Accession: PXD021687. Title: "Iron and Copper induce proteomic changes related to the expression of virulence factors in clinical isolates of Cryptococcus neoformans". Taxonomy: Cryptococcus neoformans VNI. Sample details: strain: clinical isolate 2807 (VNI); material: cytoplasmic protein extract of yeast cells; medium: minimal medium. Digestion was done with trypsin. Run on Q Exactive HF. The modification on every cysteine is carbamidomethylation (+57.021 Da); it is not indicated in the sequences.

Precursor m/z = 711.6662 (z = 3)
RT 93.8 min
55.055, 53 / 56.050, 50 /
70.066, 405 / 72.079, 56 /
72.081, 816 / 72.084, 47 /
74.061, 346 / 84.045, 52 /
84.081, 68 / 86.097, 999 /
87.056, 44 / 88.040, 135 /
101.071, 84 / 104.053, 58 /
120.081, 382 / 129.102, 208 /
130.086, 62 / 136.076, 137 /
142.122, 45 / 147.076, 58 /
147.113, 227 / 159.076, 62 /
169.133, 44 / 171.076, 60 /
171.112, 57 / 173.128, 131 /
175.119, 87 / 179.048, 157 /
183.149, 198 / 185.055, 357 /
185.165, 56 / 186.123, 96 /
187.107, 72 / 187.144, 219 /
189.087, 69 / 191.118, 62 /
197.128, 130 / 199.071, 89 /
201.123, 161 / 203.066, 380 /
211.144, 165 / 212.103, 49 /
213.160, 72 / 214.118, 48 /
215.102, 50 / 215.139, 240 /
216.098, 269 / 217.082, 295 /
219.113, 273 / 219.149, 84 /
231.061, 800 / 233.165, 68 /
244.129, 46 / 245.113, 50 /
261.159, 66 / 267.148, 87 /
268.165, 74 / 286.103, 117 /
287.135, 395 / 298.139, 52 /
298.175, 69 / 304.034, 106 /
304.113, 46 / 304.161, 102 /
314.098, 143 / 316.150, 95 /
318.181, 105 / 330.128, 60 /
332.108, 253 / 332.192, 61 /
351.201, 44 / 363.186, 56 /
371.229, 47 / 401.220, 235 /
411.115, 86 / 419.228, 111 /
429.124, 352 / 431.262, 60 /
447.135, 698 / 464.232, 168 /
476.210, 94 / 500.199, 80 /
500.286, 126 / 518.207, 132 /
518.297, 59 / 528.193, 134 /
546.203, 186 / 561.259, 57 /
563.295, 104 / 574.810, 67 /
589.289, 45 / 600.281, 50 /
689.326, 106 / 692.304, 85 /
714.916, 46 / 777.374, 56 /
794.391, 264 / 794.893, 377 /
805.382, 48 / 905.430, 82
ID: DDTDVPISAGHEFWVTTDK (almost certain, 99%)
Modified residues: none | Elemental formula: C94H137N23O34 | Intensity explained: 65% | Backbone bonds with an ion: 8 of 18 | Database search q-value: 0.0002 | Measured neutral mass: 2131.977 Da
Fragment assignments:
| m/z | ion |
|---|---|
| 86.097 | imm(L/I) |
| 72.081 | imm(V) |
| 231.061 | b2 |
| 447.135 | b4 |
| 70.066 | imm(P) |
| 120.081 | imm(F) |
| 203.066 | a2 |
| 794.893 | y14^2 M+1 |
| 429.124 | b4-H2O |
| 74.061 | y1^2 |
| 217.082 | internal DT |
| 216.098 | internal SAG |
| 794.391 | y14^2 |
| 332.108 | b3 |
| 147.113 | y1 |
| 129.102 | y1-H2O |
| 183.149 | internal PI-CO |
| 546.203 | b5 |
| 464.232 | y4 |
| 211.144 | internal PI |
| 201.123 | internal IS |
| 314.098 | b3-H2O |
| 88.040 | a1 |
| 528.193 | b5-H2O |
| 518.207 | a5 |
| 173.128 | internal IS-CO |
| 197.128 | internal VP |
| 689.326 | y12^2 |
| 563.295 | internal PISAGH |
| 316.150 | internal TDV |
| 199.071 | internal DT-H2O |
| 187.107 | internal DV-CO |
| 298.175 | internal PIS |
| 189.087 | internal DT-CO |
| 84.081 | imm(K-NH3) |
| 159.076 | internal SA |
| 130.086 | y1-NH3 |
| 363.186 | y3 |
| 84.045 | imm(E-H2O) |
| 298.139 | internal TDV-H2O |
| 215.102 | internal DV |
| 245.113 | y2-NH3 |
| 244.129 | y2-H2O |
| 304.113 | a3 |
| 169.133 | internal VP-CO |